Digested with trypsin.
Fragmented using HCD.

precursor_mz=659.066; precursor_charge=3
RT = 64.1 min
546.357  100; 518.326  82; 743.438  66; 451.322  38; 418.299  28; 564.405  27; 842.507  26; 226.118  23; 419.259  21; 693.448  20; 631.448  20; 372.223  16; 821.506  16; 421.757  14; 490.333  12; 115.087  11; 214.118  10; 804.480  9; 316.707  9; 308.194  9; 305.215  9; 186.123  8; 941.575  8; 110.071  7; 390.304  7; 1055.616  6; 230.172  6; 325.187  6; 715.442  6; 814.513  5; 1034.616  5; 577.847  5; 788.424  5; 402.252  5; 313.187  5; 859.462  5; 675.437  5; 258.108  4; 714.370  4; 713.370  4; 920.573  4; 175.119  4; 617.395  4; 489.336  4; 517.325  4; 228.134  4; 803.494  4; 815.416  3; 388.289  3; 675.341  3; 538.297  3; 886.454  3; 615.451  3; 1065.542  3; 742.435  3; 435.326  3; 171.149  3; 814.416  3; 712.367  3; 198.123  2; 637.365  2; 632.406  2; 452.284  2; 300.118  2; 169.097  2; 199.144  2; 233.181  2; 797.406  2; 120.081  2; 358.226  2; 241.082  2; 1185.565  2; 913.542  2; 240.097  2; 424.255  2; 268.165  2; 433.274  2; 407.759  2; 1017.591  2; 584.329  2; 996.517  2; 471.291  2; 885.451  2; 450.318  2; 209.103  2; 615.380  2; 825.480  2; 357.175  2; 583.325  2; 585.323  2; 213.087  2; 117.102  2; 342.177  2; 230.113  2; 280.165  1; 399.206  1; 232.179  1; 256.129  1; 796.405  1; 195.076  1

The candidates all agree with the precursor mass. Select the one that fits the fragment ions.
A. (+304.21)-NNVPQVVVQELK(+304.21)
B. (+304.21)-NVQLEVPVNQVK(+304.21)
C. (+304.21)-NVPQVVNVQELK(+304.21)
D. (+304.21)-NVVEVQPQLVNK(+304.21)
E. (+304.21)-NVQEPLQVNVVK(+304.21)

Select C ((+304.21)-NVPQVVNVQELK(+304.21)). Matching b and y ions: 7 for A, 3 for B, 13 for C, 5 for D and 3 for E.

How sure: confident
Ions assigned:
ion	m/z
internal-VV-CO	171.149
internal-VN-CO	186.123
internal-PQ-CO	198.123
internal-VV	199.144
internal-VN	214.118
internal-PQ	226.118
internal-QV	228.134
internal-QE-CO	230.113
internal-QE-H2O	240.097
internal-QE	258.108
tag ion	305.215
internal-VVN	313.187
internal-VPQ	325.187
internal-NVQ	342.177
internal-VQE	357.175
y4-H2O 2+	402.252
b1	419.259
internal-VPQV	424.255
y1	451.322
a2	490.333
b2	518.326
internal-PQVVN	538.297
y2	564.405
b3	615.380
internal-PQVVNV	637.365
y3-H2O	675.437
y3	693.448
a4	715.442
b4	743.438
y4-H2O	803.494
y4-NH3	804.480
a5	814.513
y4	821.506
b5-NH3	825.480
b5	842.507
y5	920.573
b6	941.575
y6-NH3	1017.591
y6	1034.616
b7	1055.616